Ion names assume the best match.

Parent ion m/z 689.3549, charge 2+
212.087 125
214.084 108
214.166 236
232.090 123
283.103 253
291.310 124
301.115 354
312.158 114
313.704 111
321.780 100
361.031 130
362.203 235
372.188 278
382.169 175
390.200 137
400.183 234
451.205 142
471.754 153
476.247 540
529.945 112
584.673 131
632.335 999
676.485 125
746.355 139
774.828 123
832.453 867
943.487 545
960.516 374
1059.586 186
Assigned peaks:
y3 +SQK: 362.203
y4 +N: 476.247
y6 +GV: 632.335
y7 +K(+72.02): 832.453
y8 +Q: 960.516
y9 +V: 1059.586
b3 +SGS: 232.090
b7: 746.355
y8-NH3: 943.487
y8-H2O++: 471.754
b3-H2O: 214.084
b4-H2O: 301.115
b5-H2O: 400.183
Sequence: SGSSVQK(+72.02)GVNSQK (90%)
Modified residues: lactylation on K7
Chemical formula: C55H96N18O23
Error: +4.1 ppm
Share of listed intensity explained: 67%
Protein: SWI/SNF-related matrix-associated actin-dependent regulator of chromatin subfamily A-like protein 1 (SMARCAL1, Q9NZC9)
Residues: 226-238
Protein's organism: Homo sapiens

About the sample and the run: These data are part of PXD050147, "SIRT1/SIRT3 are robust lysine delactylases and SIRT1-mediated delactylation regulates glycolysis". In terms of species, the sample is from Homo sapiens. Sample conditions: strain: HepG2; material: cells; health: hepatoblastoma; genotype: wild type; extract: lysine lactylation peptide enrichment (pan anti-Kla). Digest: trypsin. Data were collected with HCD fragmentation on Q Exactive HF.